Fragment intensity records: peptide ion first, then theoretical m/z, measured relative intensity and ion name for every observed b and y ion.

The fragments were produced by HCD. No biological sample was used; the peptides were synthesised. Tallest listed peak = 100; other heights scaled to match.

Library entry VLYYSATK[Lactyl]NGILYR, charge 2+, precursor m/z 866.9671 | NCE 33
175.119(21) [y1]
213.160(59) [b2]
338.182(15) [y2]
376.223(21) [b3]
451.266(22) [y3]
564.350(5) [y4]
621.372(18) [y5]
735.415(36) [y6]
935.531(30) [y7]
1036.579(46) [y8]
1107.616(45) [y9]
1194.648(100) [y10]
1357.711(52) [y11]
1520.774(26) [y12]
1633.858(3) [y13]

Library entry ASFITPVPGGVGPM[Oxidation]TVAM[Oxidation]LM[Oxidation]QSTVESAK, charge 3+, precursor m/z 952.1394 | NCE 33
147.113(89) [y1]
159.076(18) [b2]
218.150(75) [y2]
305.182(95) [y3]
306.145(91) [b3]
361.190(16) [y7++]
419.229(57) [b4]
434.225(92) [y4]
520.277(100) [b5]
533.293(34) [y5]
634.341(30) [y6]
721.373(64) [y7]
849.431(66) [y8]
886.417(28) [y16++]
996.467(97) [y9]
1070.010(93) [y21++]
1083.583(51) [b12]
1109.551(44) [y10]
1119.544(27) [y22++]
1256.586(36) [y11]
1327.623(85) [y12]

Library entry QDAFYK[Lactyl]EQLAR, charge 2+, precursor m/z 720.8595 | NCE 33
175.119(47) [y1]
244.093(30) [b2]
246.156(13) [y2]
315.130(34) [b3]
359.240(10) [y3]
408.732(3) [y6++]
462.198(4) [b4]
487.299(23) [y4]
490.264(8) [y7++]
616.341(55) [y5]
816.457(82) [y6]
979.521(100) [y7]
1126.589(47) [y8]
1197.626(47) [y9]
1312.653(15) [y10]

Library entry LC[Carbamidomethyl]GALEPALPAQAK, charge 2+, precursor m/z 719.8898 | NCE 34
147.113(7) [y1]
218.150(5) [y2]
274.122(19) [b2]
331.143(25) [b3]
346.208(9) [y3]
398.240(2) [y8++]
402.181(26) [b4]
417.246(2) [y4]
514.298(100) [y5]
515.265(2) [b5]
627.382(12) [y6]
644.307(3) [b6]
698.420(4) [y7]
795.472(98) [y8]
812.397(2) [b8]
924.515(20) [y9]
1037.599(15) [y10]
1093.571(7) [b11]
1108.636(4) [y11]
1165.658(21) [y12]
1292.667(1) [b13]

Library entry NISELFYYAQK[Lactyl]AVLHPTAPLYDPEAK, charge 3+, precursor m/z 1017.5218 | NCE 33
147.113(8) [y1]
218.150(28) [y2]
228.134(49) [b2]
315.166(9) [b3]
347.193(2) [y3]
444.209(12) [b4]
444.245(100) [y4]
557.293(6) [b5]
559.272(8) [y5]
669.838(3) [y12++]
704.361(4) [b6]
722.336(4) [y6]
811.433(3) [y15++]
867.425(4) [b7]
911.491(3) [y16++]
932.472(24) [y8]
975.520(4) [y17++]
1003.509(7) [y9]
1011.039(8) [y18++]
1092.570(7) [y19++]
1104.557(6) [y10]
1108.573(3) [b19++]
1174.102(5) [y20++]
1201.610(56) [y11]
1247.636(4) [y21++]
1338.669(16) [y12]
1451.753(11) [y13]
1452.726(9) [b25++]
1550.821(5) [y14]
1621.858(8) [y15]
1821.974(3) [y16]

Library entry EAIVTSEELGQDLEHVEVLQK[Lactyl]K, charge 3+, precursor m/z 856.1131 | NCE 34
147.113(15) [y1]
201.087(100) [b2]
314.171(62) [b3]
347.229(52) [y2]
413.239(8) [b4]
475.287(19) [y3]
526.809(4) [y8++]
588.372(25) [y4]
687.440(14) [y5]
705.385(4) [y11++]
797.925(26) [y13++]
816.483(22) [y6]
826.394(4) [b15++]
854.467(21) [y14++]
915.551(15) [y7]
918.989(10) [y15++]
983.510(9) [y16++]
1027.026(15) [y17++]
1052.610(25) [y8]
1077.550(34) [y18++]
1127.084(7) [y19++]
1181.652(14) [y9]
1294.737(10) [y10]
1409.763(17) [y11]
1594.844(18) [y13]

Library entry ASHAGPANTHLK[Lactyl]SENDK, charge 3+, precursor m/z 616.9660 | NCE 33
147.113(33) [y1]
159.076(4) [b2]
262.140(27) [y2]
296.135(75) [b3]
367.172(32) [b4]
376.183(18) [y3]
424.194(17) [b5]
472.720(11) [b10++]
521.247(9) [b6]
521.762(16) [y8++]
592.257(35) [y5]
629.307(16) [y10++]
629.320(16) [b12++]
664.826(7) [y11++]
713.352(35) [y12++]
741.863(100) [y13++]
777.381(60) [y14++]
792.373(66) [y6]
794.379(9) [b15++]
807.374(18) [b9]
845.911(8) [y15++]
905.457(52) [y7]
1042.516(25) [y8]
1143.564(8) [y9]
1257.607(7) [y10]

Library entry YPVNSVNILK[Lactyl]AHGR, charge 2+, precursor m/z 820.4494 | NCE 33
175.119(17) [y1]
232.140(34) [y2]
261.123(57) [b2]
360.192(16) [b3]
369.199(27) [y3]
440.236(41) [y4]
474.235(12) [b4]
490.785(3) [y8++]
540.320(3) [y9++]
561.267(8) [b5]
583.836(3) [y10++]
640.353(36) [y5]
640.857(11) [y11++]
660.335(3) [b6]
690.391(3) [y12++]
738.918(32) [y13++]
753.437(56) [y6]
774.378(6) [b7]
866.521(24) [y7]
887.462(4) [b8]
980.564(96) [y8]
1079.632(39) [y9]
1166.664(55) [y10]
1280.707(100) [y11]
1379.775(51) [y12]
1476.828(4) [y13]

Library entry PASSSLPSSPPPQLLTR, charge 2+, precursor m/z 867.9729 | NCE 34
169.097(9) [b2]
175.119(6) [y1]
256.129(10) [b3]
343.161(4) [b4]
430.193(7) [b5]
461.279(4) [y8++]
502.335(1) [y4]
543.277(3) [b6]
640.330(1) [b7]
727.446(2) [y6]
824.499(5) [y7]
921.552(27) [y8]
1008.584(6) [y9]
1095.616(9) [y10]
1192.668(100) [y11]
1305.753(8) [y12]
1392.785(4) [y13]
1479.817(3) [y14]
1566.849(2) [y15]